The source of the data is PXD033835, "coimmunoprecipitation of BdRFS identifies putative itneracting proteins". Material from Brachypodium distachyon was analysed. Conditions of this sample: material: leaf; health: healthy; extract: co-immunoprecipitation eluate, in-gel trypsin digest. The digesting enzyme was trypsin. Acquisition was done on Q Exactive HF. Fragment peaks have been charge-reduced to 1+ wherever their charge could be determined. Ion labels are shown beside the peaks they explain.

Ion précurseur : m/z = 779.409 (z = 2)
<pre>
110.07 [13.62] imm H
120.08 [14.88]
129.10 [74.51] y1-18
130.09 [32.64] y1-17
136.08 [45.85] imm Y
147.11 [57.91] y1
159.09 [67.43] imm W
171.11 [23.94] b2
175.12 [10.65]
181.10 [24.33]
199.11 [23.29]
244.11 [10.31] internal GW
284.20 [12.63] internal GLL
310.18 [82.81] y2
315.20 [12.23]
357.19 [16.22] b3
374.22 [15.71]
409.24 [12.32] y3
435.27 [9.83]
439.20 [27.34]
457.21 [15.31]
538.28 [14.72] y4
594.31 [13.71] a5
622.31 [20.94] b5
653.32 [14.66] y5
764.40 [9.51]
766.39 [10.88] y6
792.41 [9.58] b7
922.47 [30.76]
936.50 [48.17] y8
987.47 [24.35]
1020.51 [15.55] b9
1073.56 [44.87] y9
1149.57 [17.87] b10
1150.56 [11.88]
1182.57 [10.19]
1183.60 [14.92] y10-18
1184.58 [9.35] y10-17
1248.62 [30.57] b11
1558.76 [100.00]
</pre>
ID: LGWQHGLLDEVYK - 99%
Chemical formula: C73H108N18O20 | Monoisotopic mass: 1556.7987 Da | Backbone bonds with an ion: 10 of 12 | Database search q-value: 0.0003 | Protein match: Delta-aminolevulinic acid dehydratase (LOC100843029, I1GKA8) | Location: 150-162 | Measured neutral mass: 1556.803 Da | Order not fixed by the main ion series: L1-G2, G6-L7